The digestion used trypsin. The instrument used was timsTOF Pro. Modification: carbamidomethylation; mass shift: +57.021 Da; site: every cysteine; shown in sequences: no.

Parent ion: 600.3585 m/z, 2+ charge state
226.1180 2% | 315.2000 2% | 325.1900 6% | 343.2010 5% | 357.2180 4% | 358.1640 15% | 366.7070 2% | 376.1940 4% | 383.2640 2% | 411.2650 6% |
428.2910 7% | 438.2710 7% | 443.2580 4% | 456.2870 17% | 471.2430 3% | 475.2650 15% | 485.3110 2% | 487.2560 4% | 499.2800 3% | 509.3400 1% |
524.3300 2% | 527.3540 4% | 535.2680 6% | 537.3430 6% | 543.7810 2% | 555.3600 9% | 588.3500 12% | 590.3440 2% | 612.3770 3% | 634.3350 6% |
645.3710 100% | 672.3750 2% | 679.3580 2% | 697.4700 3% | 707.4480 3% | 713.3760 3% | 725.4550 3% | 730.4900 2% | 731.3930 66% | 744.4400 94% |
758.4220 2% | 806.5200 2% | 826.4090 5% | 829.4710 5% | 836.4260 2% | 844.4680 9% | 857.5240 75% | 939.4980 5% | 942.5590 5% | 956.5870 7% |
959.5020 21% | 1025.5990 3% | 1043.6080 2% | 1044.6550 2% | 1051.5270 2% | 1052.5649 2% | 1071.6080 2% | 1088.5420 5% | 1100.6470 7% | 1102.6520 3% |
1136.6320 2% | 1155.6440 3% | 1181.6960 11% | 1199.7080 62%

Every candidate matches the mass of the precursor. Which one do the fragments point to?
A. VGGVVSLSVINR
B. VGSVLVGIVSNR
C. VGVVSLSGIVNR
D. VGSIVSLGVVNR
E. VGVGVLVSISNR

Answer B: VGSVLVGIVSNR. Matched ions (b and y): 6 for A, 15 for B, 5 for C, 7 for D and 4 for E.

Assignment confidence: secure, 99%
Annotated peaks:
m/z 226.1180: b3-H2O
m/z 325.1900: b4-H2O
m/z 343.2010: b4
m/z 357.2180: GSVL internal
m/z 376.1940: y3
m/z 383.2640: LVGI internal
m/z 428.2910: a5
m/z 438.2710: b5-H2O
m/z 456.2870: b5
m/z 475.2650: y4
m/z 527.3540: a6
m/z 537.3430: b6-H2O
m/z 555.3600: b6
m/z 588.3500: y5
m/z 612.3770: b7
m/z 645.3710: y6
m/z 707.4480: b8-H2O
m/z 725.4550: b8
m/z 744.4400: y7
m/z 806.5200: b9-H2O
m/z 857.5240: y8
m/z 956.5870: y9
m/z 1025.5990: b11
m/z 1043.6080: y10
m/z 1100.6470: y11